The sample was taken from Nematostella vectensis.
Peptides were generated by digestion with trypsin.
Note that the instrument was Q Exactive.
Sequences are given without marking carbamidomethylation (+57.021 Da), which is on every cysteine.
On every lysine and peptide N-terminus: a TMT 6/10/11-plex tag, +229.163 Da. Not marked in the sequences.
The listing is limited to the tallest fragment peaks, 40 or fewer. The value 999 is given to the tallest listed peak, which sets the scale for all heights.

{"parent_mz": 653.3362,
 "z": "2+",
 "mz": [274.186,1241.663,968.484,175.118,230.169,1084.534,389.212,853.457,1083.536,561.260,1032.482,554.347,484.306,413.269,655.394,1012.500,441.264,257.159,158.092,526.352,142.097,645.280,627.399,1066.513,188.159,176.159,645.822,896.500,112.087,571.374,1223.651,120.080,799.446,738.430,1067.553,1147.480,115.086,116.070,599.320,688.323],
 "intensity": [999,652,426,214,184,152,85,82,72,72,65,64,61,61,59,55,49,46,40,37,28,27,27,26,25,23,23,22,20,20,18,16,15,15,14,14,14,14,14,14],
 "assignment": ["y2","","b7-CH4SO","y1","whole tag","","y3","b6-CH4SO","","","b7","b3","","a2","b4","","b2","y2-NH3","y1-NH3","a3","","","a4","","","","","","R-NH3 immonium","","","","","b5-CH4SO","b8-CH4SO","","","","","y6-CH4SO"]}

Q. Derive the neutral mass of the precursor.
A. 1304.658 Da [(m/z − 1.00728) × 2].

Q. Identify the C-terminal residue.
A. The residue is arginine (R).

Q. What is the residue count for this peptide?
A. The peptide is 9 residues long.

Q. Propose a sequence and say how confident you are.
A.
#1 PNLTM(+15.99)DDVR (near certain)

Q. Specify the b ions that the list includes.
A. b2, b3, b4 and b7.

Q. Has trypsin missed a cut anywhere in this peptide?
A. The peptide contains none.